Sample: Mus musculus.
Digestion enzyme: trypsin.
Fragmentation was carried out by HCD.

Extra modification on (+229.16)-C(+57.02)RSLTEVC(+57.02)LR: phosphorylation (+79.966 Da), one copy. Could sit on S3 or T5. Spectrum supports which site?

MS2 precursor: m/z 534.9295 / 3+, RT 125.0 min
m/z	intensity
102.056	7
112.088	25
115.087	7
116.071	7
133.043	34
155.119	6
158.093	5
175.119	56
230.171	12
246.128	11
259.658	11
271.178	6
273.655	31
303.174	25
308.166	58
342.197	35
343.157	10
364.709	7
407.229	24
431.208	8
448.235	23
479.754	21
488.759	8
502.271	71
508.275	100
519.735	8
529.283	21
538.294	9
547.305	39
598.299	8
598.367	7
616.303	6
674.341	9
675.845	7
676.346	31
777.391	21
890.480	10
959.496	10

S3 accounts for y6 at 777.391 and y7 at 890.480, which T5 cannot do. (+229.16)-C(+57.02)RS(+79.97)LTEVC(+57.02)LR, with S3 as the site.

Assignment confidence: 99%
What each peak is:
175.119  y1 +R
448.235  y3 +C(+57.02)L
547.305  y4 +V
676.346  y5 +E
777.391  y6 +T
890.480  y7 +L
273.655  b2^2 +(+229.16)-C(+57.02)R
158.093  y1-NH3
271.178  y2-NH3
431.208  y3-NH3
959.496  y8-H3PO4
308.166  b3-H3PO4^2
364.709  b4-H3PO4^2
479.754  b6-H3PO4^2
519.735  b6-H2O^2
502.271  p-H3PO4^3
102.056  immonium E
112.088  immonium R-NH3
133.043  immonium C(cam)
230.171  intact tag